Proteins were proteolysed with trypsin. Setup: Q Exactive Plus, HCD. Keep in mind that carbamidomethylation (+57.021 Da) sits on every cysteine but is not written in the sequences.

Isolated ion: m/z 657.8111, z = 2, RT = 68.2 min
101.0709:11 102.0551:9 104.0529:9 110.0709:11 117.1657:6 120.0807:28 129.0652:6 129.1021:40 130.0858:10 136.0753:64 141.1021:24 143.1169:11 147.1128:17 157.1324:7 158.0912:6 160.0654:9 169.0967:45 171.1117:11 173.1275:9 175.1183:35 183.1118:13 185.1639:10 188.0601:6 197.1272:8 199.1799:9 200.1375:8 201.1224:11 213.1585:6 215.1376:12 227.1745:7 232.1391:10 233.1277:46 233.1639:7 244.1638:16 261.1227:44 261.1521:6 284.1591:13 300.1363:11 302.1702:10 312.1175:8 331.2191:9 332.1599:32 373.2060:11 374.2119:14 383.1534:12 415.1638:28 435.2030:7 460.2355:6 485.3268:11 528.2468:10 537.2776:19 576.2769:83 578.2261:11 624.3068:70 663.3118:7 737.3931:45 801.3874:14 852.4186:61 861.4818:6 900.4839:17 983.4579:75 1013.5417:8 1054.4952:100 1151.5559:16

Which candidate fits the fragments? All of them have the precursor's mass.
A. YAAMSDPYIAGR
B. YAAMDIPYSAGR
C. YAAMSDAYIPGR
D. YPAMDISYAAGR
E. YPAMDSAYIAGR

D: YPAMDISYAAGR. The counts of b and y ions that match are 4 for A, 4 for B, 4 for C, 14 for D and 11 for E.

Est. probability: 99%
Annotation:
101.07 → int. AG-CO
104.05 → immonium M
129.07 → int. AG
136.08 → immonium Y
141.10 → int. PA-CO
158.09 → y1-NH3+
169.10 → int. PA
173.13 → int. IS-CO
175.12 → y1+
183.11 → int. IS-H2O
201.12 → int. IS
232.14 → y2+
233.13 → a2+
261.12 → b2+
300.14 → int. PAM
332.16 → b3+
374.21 → y4+
415.16 → int. PAMD
528.25 → int. PAMDI
537.28 → y5+
576.28 → y11++
578.23 → b5+
624.31 → y6+
737.39 → y7+
852.42 → y8+
983.46 → y9+
1054.50 → y10+
1151.56 → y11+